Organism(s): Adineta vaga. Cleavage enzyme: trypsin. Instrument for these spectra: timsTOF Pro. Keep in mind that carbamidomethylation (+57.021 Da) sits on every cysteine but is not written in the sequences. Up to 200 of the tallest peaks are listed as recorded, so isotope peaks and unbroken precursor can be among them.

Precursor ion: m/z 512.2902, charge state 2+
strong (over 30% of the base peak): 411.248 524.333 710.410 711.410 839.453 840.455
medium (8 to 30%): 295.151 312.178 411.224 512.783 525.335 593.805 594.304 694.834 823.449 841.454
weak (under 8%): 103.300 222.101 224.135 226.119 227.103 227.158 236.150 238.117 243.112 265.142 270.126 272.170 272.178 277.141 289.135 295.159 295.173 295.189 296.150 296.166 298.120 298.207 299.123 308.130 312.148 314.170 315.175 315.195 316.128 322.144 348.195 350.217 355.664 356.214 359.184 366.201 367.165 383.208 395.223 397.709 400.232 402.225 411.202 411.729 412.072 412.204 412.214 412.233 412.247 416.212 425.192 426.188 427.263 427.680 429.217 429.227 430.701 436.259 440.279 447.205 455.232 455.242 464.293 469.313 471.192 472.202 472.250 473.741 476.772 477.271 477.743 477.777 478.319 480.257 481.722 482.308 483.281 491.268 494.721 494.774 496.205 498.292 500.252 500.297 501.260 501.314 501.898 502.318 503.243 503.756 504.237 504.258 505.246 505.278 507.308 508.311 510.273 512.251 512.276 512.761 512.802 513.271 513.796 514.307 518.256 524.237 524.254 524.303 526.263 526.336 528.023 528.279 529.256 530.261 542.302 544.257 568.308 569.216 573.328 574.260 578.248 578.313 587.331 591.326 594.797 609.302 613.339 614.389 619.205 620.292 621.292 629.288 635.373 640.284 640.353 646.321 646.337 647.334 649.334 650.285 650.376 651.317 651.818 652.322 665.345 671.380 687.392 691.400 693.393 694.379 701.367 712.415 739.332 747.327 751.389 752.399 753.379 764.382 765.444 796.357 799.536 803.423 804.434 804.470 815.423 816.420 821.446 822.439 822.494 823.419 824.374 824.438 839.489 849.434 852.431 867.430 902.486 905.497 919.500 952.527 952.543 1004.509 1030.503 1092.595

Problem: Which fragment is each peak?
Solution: y2 (312.178), y3 (411.248), y4 (524.333), y5 (710.410), y6 (839.453), y7 (952.543), y7++ (476.772), b3 (314.170), b4 (500.252), b5 (613.339), y2-NH3 (295.151), y4-NH3 (507.308), y5-NH3 (693.393), y6-H2O (821.446), y6-NH3 (822.439), y6-H2O++ (411.224), b3-H2O (296.166), internal EW-H2O (298.120), internal EW (316.128), internal LVH (350.217), internal LEW-H2O (411.202), internal LEW (429.217), internal EWLV (528.279), internal LEWL (542.302), internal EW-H2O 13C (299.123), y6-H2O++ 13C (411.729), y7++ 13C (477.271), y7++ 13C2 (477.777), b4 13C (501.260), y4 13C (525.335), y4 13C2 (526.336), y5 13C (711.410), y5 13C2 (712.415), y6 13C (840.455), y6 13C2 (841.454)

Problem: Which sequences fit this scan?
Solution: ALEWLVHR
Match probability: 99%

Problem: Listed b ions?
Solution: b3, b4 and b5.

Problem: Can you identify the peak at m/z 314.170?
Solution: The peak at m/z 314.170 is assigned to b3, which represents the first 3 residues (ALE), charge 1+.

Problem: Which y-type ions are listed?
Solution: y2, y3, y4, y5, y6 and y7.